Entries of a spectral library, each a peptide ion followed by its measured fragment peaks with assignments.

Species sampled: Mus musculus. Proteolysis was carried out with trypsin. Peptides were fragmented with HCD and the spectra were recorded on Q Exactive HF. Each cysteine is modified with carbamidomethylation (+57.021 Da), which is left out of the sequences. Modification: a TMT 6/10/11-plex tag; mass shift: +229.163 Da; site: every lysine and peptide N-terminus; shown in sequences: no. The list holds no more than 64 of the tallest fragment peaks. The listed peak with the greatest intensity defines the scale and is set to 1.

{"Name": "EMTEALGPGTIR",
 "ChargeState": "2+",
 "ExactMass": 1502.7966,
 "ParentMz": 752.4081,
 "msms": [[1348.687,0.25],[1346.679,0.36],[1345.675,0.10],[1328.663,0.06],[1274.643,0.07],[1145.597,0.20,"y11"],[1014.559,0.13,"y10"],[961.486,0.27,"b7"],[913.510,0.09,"y9"],[904.465,0.26,"b6"],[876.472,0.05,"a6"],[791.381,0.50,"b5"],[784.468,0.22,"y8"],[763.385,0.07,"a5"],[730.394,0.07],[724.378,0.13],[721.400,0.06],[720.344,0.35,"b4"],[713.430,0.06,"y7"],[692.349,0.07,"a4"],[623.329,0.07],[600.346,0.10,"y6"],[595.334,0.05],[591.301,0.10,"b3"],[583.320,0.15,"y6-NH3"],[543.325,0.07,"y5"],[526.298,0.11,"y5-NH3"],[490.253,0.14,"b2"],[462.258,0.06,"a2"],[408.224,0.05],[376.276,0.11],[363.206,0.12],[361.210,0.14],[359.213,0.34,"b1"],[335.211,0.06],[333.216,0.06],[331.218,0.22,"a1"],[301.890,0.05],[295.140,0.05],[288.203,0.08,"y2"],[271.176,0.04,"y2-NH3"],[256.129,0.08,"internal-PGT"],[249.098,0.05],[248.181,0.16],[238.119,0.04,"internal-PGT-H2O"],[233.129,0.04],[230.170,1.00,"tag ion"],[230.113,0.05],[212.103,0.06,"internal-GPG"],[207.935,0.06],[188.160,0.08],[187.144,0.05],[186.153,0.07],[176.160,0.06],[175.156,0.05],[175.119,0.47,"y1"],[173.150,0.08],[158.092,0.08,"y1-NH3"],[155.082,0.08,"internal-GP"],[136.076,0.15],[124.087,0.06],[116.071,0.05],[112.087,0.05,"R-NH3 immonium"],[110.072,0.20]]}
Conf.: 99%

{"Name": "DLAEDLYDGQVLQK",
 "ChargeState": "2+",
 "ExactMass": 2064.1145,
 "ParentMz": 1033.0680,
 "msms": [[1537.810,0.03],[1449.713,0.06,"b11 13C"],[1448.709,0.04,"b11"],[1350.647,0.12,"b10 13C"],[1349.643,0.11,"b10"],[1322.651,0.04,"a10 13C"],[1321.646,0.03,"a10"],[1293.745,0.06,"y9 13C"],[1292.743,0.05,"y9"],[1238.611,0.06],[1221.585,0.05,"b9"],[1179.658,0.05,"y8"],[1164.563,0.22,"b8"],[1146.551,0.03,"b8-H2O"],[1049.536,0.09,"b7"],[1022.543,0.03,"a7 13C"],[1021.542,0.03,"a7"],[1016.595,0.08,"y7"],[901.567,0.26,"y6"],[886.472,0.29,"b6"],[884.539,0.03,"y6-NH3"],[858.477,0.04,"a6"],[844.547,0.03,"y5"],[773.388,1.00,"b5"],[755.376,0.03,"b5-H2O"],[716.487,0.14,"y4"],[701.404,0.05],[658.361,0.25,"b4"],[630.366,0.08,"a4"],[617.419,0.35,"y3"],[529.318,0.30,"b3"],[504.334,0.34,"y2"],[501.323,0.08,"a3"],[487.308,0.08,"y2-NH3"],[486.324,0.03,"y2-H2O"],[464.178,0.03,"internal-YDGQ"],[458.281,0.34,"b2"],[430.286,0.18,"a2"],[429.198,0.03,"internal-LAED"],[376.276,0.57,"y1"],[345.197,0.79,"b1"],[316.114,0.03,"internal-AED"],[301.887,0.09],[301.114,0.05,"internal-DGQ"],[288.203,0.03],[285.156,0.04,"internal-GQV"],[279.098,0.03,"internal-YD"],[273.212,0.14],[248.181,0.11],[247.197,0.04],[245.077,0.04,"internal-ED"],[230.170,0.97,"tag ion"],[229.167,0.03],[188.160,0.06],[186.153,0.07],[186.087,0.05,"internal-GQ"],[176.160,0.04],[175.156,0.04],[175.119,0.06],[173.150,0.07],[136.076,0.14,"Y immonium"],[110.072,0.07],[102.055,0.03,"E immonium"],[101.071,0.04,"Q immonium"]]}
Conf.: 99%